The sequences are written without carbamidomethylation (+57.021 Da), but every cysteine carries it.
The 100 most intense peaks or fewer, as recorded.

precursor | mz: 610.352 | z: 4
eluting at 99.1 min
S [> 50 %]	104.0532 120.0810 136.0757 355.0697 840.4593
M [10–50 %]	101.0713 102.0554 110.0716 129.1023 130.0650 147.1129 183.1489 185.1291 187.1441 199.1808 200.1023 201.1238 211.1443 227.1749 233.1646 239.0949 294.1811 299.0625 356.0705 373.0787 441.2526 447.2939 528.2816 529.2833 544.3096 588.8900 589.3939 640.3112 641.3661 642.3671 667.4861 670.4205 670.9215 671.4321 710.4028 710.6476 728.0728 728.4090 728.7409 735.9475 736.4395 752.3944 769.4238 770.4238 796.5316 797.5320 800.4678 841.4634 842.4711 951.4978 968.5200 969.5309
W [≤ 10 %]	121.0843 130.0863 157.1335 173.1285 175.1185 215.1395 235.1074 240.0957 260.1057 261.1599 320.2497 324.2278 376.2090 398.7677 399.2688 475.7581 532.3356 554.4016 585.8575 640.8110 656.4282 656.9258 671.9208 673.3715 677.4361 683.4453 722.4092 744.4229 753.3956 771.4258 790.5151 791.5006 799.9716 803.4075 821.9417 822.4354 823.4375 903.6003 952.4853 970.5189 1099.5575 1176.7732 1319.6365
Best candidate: KKIALLEPLLGYMQAQISFFK (confidence 0.99)
PTMs: none
Elemental formula: C117H188N26O28S
From protein: DCC-interacting protein 13-alpha (APPL1, Q9UKG1)
Location: 192-212
Residues whose order the peaks leave open: I3-L5
Fragment matches: y1 (147.11); y2 (294.18); y3 (441.25); y4 (528.28); y5 (641.37); y6 (769.42); y7 (840.46); y8 (968.52); y9 (1099.56); y11 (1319.64); y14++ (821.94); b2++ (129.10); b5 (554.40); b6 (667.49); b7 (796.53); b7++ (398.77); b8++ (447.29); b11 (1176.77); b11++ (588.89); b12++ (670.42); b13++ (735.95); b14++ (799.97); y1-NH3 (130.09); y6-NH3 (752.39); y6-H2O++ (376.21); y7-NH3 (823.44); y8-NH3 (951.50); y8-H2O++ (475.76); internal IA-CO (157.13); internal IS-CO (173.13); internal PL-CO (183.15); internal IA (185.13); internal LL-CO (199.18); internal QA (200.10); internal IS (201.12); internal PL (211.14); internal LL (227.17); internal SF (235.11); internal MQ (260.11); internal PLL (324.23); internal PLLGY (544.31); imm. Q (101.07); imm. E (102.06); imm. M (104.05); imm. F (120.08); imm. Y (136.08); imm. F isotope (121.08); y4 isotope (529.28); b11++ isotope (589.39); y5 isotope (642.37); b12++ isotope (670.92); y6-NH3 isotope (753.40); y6 isotope (770.42); y6 2nd isotope (771.43); b7 isotope (797.53); b14++ isotope (800.47); y7 isotope (841.46); y7 2nd isotope (842.47); y8 isotope (969.53)

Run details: The specimen is from Homo sapiens. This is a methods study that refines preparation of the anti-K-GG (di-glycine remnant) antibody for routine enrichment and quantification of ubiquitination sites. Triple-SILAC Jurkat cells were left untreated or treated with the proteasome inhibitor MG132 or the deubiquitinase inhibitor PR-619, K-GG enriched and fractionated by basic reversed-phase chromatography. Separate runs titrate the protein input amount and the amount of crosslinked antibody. Experimental condition: extract: K-GG peptide immunoprecipitation; dose: 15 mg protein input. Protease used: trypsin. Fragment ions were generated by HCD.